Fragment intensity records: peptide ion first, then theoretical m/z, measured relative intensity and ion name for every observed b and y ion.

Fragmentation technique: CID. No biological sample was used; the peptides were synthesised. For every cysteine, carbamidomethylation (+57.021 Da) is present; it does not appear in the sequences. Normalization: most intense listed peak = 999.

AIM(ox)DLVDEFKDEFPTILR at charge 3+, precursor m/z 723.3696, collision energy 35
288.2030=12 "y2"
300.1974=120 "y5++"
332.1638=22 "b3"
373.7316=49 "y6++"
401.2871=19 "y3"
438.2529=2 "y7++"
447.1908=32 "b4"
495.7664=2 "y8++"
502.3347=64 "y4"
560.2748=134 "b5"
599.3875=739 "y5"
633.3481=89 "y10++"
647.3052=54 "b11++"
659.3433=106 "b6"
697.8694=129 "y11++"
711.8265=228 "b12++"
746.4559=167 "y6"
755.3828=258 "y12++"
774.3702=21 "b7"
785.3607=468 "b13++"
804.9171=394 "y13++"
833.8871=8 "b14++"
861.4590=100 "y14++"
875.4985=31 "y7"
884.4109=10 "b15++"
903.4128=32 "b8"
918.9725=375 "y15++"
940.9529=6 "b16++"
990.5255=66 "y8"
992.4902=999 "y16++"
997.4950=15 "b17++"
1049.0322=2 "y17++"
1050.4812=55 "b9"
1118.6205=3 "y9"
1178.5762=13 "b10"
1265.6888=2 "y10"
1293.6031=11 "b11"
1394.7314=3 "y11"
1422.6458=58 "b12"
1509.7584=2 "y12"
1569.7141=53 "b13"
1608.8268=1 "y13"

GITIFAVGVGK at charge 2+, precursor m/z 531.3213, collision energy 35
171.1128=57 "b2"
204.1343=349 "y2"
230.1499=1 "y5++"
272.1605=148 "b3"
303.2027=162 "y3"
339.2027=46 "y7++"
360.2242=364 "y4"
385.2445=201 "b4"
395.7447=8 "y8++"
446.2686=381 "y9++"
459.2926=220 "y5"
502.8106=12 "y10++"
530.3297=1 "y6"
532.3130=1 "b5"
603.3501=161 "b6"
677.3981=999 "y7"
702.4185=258 "b7"
759.4399=156 "b8"
790.4822=252 "y8"
858.5084=671 "b9"
891.5298=454 "y9"
915.5298=56 "b10"

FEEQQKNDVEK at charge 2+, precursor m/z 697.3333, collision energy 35
276.1554=177 "y2"
277.1183=231 "b2"
375.2238=341 "y3"
406.1609=92 "b3"
430.7273=3 "y7++"
452.7116=4 "b7++"
490.2508=154 "y4"
494.7565=61 "y8++"
510.2251=38 "b8++"
534.2195=114 "b4"
559.2778=999 "y9++"
604.2937=423 "y5"
623.7991=185 "y10++"
624.2806=185 "b10++"
662.2780=163 "b5"
732.3887=396 "y6"
790.3730=63 "b6"
860.4472=121 "y7"
904.4159=66 "b7"
988.5058=114 "y8"
1019.4429=430 "b8"
1117.5483=184 "y9"
1118.5112=443 "b9"
1246.5909=8 "y10"
1247.5538=289 "b10"

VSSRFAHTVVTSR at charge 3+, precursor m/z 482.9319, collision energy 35
175.1190=47 "y1"
182.1030=2 "y3++"
187.1077=30 "b2"
231.6372=5 "y4++"
262.1510=23 "y2"
274.1397=3 "b3"
281.1714=3 "y5++"
289.1583=2 "b5++"
324.6768=2 "b6++"
331.6952=23 "y6++"
363.1987=205 "y3"
393.2063=662 "b7++"
400.2247=61 "y7++"
430.2408=108 "b4"
435.7432=152 "y8++"
443.7301=577 "b8++"
462.2671=999 "y4"
493.2643=209 "b9++"
509.2774=13 "y9++"
542.7985=129 "b10++"
561.3355=515 "y5"
577.3093=22 "b5"
587.3280=29 "y10++"
593.3224=25 "b11++"
630.8440=178 "y11++"
636.8384=55 "b12++"
648.3464=210 "b6"
662.3832=487 "y6"
674.3600=366 "y12++"
785.4053=134 "b7"
799.4421=10 "y7"
870.4792=2 "y8"
886.4530=5 "b8"
985.5214=1 "b9"
1017.5476=1 "y9"
1084.5898=1 "b10"
1173.6487=1 "y10"

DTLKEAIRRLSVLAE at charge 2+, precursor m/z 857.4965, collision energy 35
330.1660=4 "b3"
332.1816=4 "y3"
394.2372=1 "y7++"
431.2500=5 "y4"
458.2609=5 "b4"
464.2665=3 "b8++"
472.2878=6 "y8++"
518.2820=9 "y5"
542.3171=23 "b9++"
564.3484=57 "y10++"
587.3035=25 "b5"
598.8591=15 "b10++"
628.8697=24 "y11++"
631.3661=15 "y6"
642.3751=17 "b11++"
658.3406=17 "b6"
691.9094=46 "b12++"
692.9172=30 "y12++"
748.4514=102 "b13++"
749.4592=34 "y13++"
771.4247=25 "b7"
783.9699=154 "b14++"
787.4672=85 "y7"
799.9830=999 "y14++"
927.5258=57 "b8"
943.5684=7 "y8"
1056.6523=11 "y9"
1083.6270=12 "b9"
1127.6896=42 "y10"
1196.7109=18 "b10"
1256.7321=7 "y11"
1283.7430=1 "b11"
1382.8114=1 "b12"
1384.8270=1 "y12"
1495.8955=1 "b13"
1566.9326=1 "b14"

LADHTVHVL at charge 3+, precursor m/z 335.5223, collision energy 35
132.1019=35 "y1"
185.1284=42 "b2"
219.1108=19 "b4++"
231.1703=24 "y2"
234.1525=5 "y4++"
269.6346=13 "b5++"
284.6763=15 "y5++"
300.1554=9 "b3"
319.1689=10 "b6++"
353.2057=34 "y6++"
368.2292=4 "y3"
387.6983=95 "b7++"
410.7192=166 "y7++"
437.2143=243 "b4"
437.2325=243 "b8++"
446.2378=999 "y8++"
467.2976=131 "y4"
538.2620=20 "b5"
568.3453=13 "y5"
637.3304=1 "b6"
774.3893=2 "b7"